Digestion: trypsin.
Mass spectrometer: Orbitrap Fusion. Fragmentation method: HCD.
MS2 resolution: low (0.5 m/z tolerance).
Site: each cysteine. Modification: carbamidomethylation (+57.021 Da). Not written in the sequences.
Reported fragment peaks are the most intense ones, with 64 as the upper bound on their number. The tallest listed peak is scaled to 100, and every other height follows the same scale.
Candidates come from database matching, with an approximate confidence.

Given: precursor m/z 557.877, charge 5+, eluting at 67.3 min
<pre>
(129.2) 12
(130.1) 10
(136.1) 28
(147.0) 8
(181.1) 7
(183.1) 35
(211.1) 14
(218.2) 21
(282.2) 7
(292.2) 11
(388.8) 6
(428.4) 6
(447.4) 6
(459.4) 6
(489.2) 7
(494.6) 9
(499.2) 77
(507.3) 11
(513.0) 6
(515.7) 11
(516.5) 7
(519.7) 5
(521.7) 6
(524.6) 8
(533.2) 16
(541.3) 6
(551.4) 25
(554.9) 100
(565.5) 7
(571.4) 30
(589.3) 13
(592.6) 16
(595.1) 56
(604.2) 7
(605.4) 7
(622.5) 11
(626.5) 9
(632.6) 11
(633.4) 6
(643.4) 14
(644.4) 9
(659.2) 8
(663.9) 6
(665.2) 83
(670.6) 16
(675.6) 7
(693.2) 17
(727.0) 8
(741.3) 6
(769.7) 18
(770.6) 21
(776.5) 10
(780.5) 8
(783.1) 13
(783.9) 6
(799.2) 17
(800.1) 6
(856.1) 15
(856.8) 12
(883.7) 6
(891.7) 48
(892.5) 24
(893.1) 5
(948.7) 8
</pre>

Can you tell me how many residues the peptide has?
Its length is 26 residues.

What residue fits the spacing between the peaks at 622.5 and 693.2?
The distance between the peaks is 70.7, which fits the residue mass of alanine (A), 71.0.

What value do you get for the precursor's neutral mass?
It comes to 2784.349 Da, via (m/z − 1.00728) × 5.

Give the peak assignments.
147.0 = y1, 218.2 = y2, 643.4 = y6, 780.5 = y7, 459.4 = y8^2+, 670.6 = y12^2+, 727.0 = y13^2+, 770.6 = y14^2+, 799.2 = y15^2+, 533.2 = y15^3+, 856.1 = y16^2+, 891.7 = y17^2+, 595.1 = y17^3+, 632.6 = y18^3+, 292.2 = b2, 622.5 = b5, 693.2 = b6, 129.2 = y1-H2O, 604.2 = b5-H2O, 776.5 = b7-H2O, 136.1 = immonium Y

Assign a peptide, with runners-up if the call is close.
YQGWSATPIANGSLGHDIHHPRGDAK
Confidence: secure

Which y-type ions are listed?
y1, y2, y6, y7, y8, y12, y13, y14, y15, y16, y17 and y18.

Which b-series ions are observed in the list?
b2, b5 and b6.